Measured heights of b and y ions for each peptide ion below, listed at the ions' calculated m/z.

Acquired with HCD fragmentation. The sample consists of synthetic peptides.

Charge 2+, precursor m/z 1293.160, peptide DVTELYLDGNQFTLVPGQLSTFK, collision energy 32
215.103/2.0 [b2]
294.181/2.0 [y2]
316.150/2.0 [b3]
395.229/3.0 [y3]
445.193/8.0 [b4]
482.261/8.0 [y4]
558.277/10.0 [b5]
595.345/5.0 [y5]
721.340/7.0 [b6]
723.404/1.0 [y6]
780.425/3.0 [y7]
834.424/3.0 [b7]
877.478/100.0 [y8]
976.546/12.0 [y9]
1089.630/3.0 [y10]
1190.678/5.0 [y11]
1248.574/2.0 [b11]
1337.746/3.0 [y12]
1636.869/2.0 [y15]
1751.896/2.0 [y16]

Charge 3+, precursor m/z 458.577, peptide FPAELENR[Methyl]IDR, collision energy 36
175.119/31.0 [y1]
245.128/5.0 [b2]
290.146/3.0 [y2]
344.198/18.0 [y5(2+)]
403.230/3.0 [y3]
408.720/3.0 [y6(2+)]
465.262/21.0 [y7(2+)]
529.783/29.0 [y8(2+)]
565.302/100.0 [y9(2+)]
613.828/30.0 [y10(2+)]

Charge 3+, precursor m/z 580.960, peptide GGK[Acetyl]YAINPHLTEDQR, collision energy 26
285.156/51.0 [b3]
303.178/24.0 [y2]
448.219/4.0 [b4]
449.723/11.0 [y7(2+)]
498.249/22.0 [y8(2+)]
519.256/5.0 [b5]
555.270/13.0 [y9(2+)]
611.812/20.0 [y10(2+)]
632.340/3.0 [b6]
647.331/49.0 [y11(2+)]
648.295/7.0 [y5]
728.863/100.0 [y12(2+)]
761.379/7.0 [y6]
813.915/4.0 [y13(2+)]
898.438/3.0 [y7]
995.490/16.0 [y8]
1109.533/3.0 [y9]

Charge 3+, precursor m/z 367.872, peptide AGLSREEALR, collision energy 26
129.066/5.0 [b2]
175.119/4.0 [y1]
359.240/2.0 [y3]
387.217/2.0 [y6(2+)]
430.733/36.0 [y7(2+)]
487.275/37.0 [y8(2+)]
488.283/6.0 [y4]
515.786/100.0 [y9(2+)]
617.325/1.0 [y5]

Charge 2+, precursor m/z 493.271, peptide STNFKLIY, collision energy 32
182.081/100.0 [y1]
189.087/36.0 [b2]
295.165/10.0 [y2]
303.130/11.0 [b3]
408.249/2.0 [y3]
449.755/1.0 [y7(2+)]
450.198/19.0 [b4]
536.344/13.0 [y4]
578.293/15.0 [b5]
683.413/9.0 [y5]
691.377/66.0 [b6]
797.456/12.0 [y6]
804.461/18.0 [b7]

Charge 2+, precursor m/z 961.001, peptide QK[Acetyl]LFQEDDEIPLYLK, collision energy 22
147.113/6.0 [y1]
260.197/13.0 [y2]
299.171/27.0 [b2]
412.255/18.0 [b3]
423.260/14.0 [y3]
536.344/2.0 [y4]
559.324/11.0 [b4]
633.397/100.0 [y5]
644.806/1.0 [b10(2+)]
681.843/1.0 [y11(2+)]
687.382/5.0 [b5]
693.333/1.0 [b11(2+)]
746.481/8.0 [y6]
749.875/2.0 [b12(2+)]
755.377/8.0 [y12(2+)]
811.919/6.0 [y13(2+)]
816.425/2.0 [b6]
831.406/1.0 [b13(2+)]
875.524/5.0 [y7]
896.972/5.0 [y14(2+)]
1105.578/21.0 [y9]
1175.521/6.0 [b9]
1234.620/25.0 [y10]
1288.606/33.0 [b10]
1362.679/27.0 [y11]
1498.742/4.0 [b12]
1509.747/29.0 [y12]
1622.831/27.0 [y13]
1661.806/2.0 [b13]

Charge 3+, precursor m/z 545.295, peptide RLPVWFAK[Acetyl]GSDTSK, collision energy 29
147.113/3.0 [y1]
234.145/6.0 [y2]
270.192/7.0 [b2]
326.700/10.0 [b5(2+)]
335.193/12.0 [y3]
382.693/25.0 [y7(2+)]
400.234/10.0 [b6(2+)]
418.211/15.0 [y8(2+)]
435.753/2.0 [b7(2+)]
450.219/6.0 [y4]
466.314/58.0 [b4]
491.746/12.0 [y9(2+)]
520.806/3.0 [b8(2+)]
537.251/11.0 [y5]
584.785/3.0 [y10(2+)]
594.273/100.0 [y6]
652.393/99.0 [b5]
764.378/59.0 [y7]
799.461/32.0 [b6]
835.416/72.0 [y8]
870.498/18.0 [b7]
982.484/26.0 [y9]
1168.563/3.0 [y10]

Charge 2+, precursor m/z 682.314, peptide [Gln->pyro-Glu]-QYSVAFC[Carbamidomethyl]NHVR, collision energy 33
175.119/35.0 [y1]
274.187/13.0 [y2]
275.103/6.0 [b2]
343.164/9.0 [y5(2+)]
362.135/24.0 [b3]
411.246/12.0 [y3]
416.698/17.0 [y6(2+)]
452.216/16.0 [y7(2+)]
461.203/30.0 [b4]
501.751/6.0 [y8(2+)]
525.289/18.0 [y4]
532.240/17.0 [b5]
685.320/61.0 [y5]
832.388/79.0 [y6]
903.425/100.0 [y7]
1002.494/9.0 [y8]
1089.526/6.0 [y9]

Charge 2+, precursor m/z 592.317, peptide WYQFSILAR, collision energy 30
175.119/10.0 [y1]
246.156/7.0 [y2]
350.150/16.0 [b2]
359.240/15.0 [y3]
472.324/8.0 [y4]
478.208/10.0 [b3]
559.356/25.0 [y5]
706.425/62.0 [y6]
834.483/100.0 [y7]
997.547/37.0 [y8]

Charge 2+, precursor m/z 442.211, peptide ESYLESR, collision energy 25
175.119/4.0 [y1]
217.082/7.0 [b2]
252.642/5.0 [y4(2+)]
262.151/48.0 [y2]
334.174/16.0 [y5(2+)]
377.690/1.0 [y6(2+)]
380.145/3.0 [b3]
391.194/100.0 [y3]
504.278/59.0 [y4]
667.341/31.0 [y5]
754.373/7.0 [y6]